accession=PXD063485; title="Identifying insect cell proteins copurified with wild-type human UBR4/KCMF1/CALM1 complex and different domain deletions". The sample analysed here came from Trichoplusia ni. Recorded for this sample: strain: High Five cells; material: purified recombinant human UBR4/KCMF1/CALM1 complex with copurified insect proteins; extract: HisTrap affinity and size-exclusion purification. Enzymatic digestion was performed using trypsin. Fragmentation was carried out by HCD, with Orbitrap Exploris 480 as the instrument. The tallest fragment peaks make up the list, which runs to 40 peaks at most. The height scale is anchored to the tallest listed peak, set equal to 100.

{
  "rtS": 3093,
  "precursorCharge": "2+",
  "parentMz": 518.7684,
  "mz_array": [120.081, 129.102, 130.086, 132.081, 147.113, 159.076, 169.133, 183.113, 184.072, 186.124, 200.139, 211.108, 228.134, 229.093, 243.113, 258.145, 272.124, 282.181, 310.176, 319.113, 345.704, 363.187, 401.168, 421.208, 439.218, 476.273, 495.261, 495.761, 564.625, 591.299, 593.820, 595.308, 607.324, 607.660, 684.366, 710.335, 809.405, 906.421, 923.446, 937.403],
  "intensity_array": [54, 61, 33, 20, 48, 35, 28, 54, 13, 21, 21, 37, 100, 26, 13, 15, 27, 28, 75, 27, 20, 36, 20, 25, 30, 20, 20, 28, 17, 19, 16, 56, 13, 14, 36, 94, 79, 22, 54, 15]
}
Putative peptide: LNVDGVEYK [near certain, 99%]
Precursor mass error: -1.4 ppm | Matched intensity: 57% | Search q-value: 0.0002 | Observed mass: 1035.522 Da
Identified fragments: 147.11 (y1+); 310.18 (y2+); 439.22 (y3+); 595.31 (y5+); 710.34 (y6+); 809.41 (y7+); 923.45 (y8+); 228.13 (b2+); 129.10 (y1-H2O+); 130.09 (y1-NH3+); 421.21 (y3-H2O+); 906.42 (y8-NH3+); 211.11 (b2-NH3+); 200.14 (a2+); 272.12 (int(VDG)); 401.17 (int(DGVE))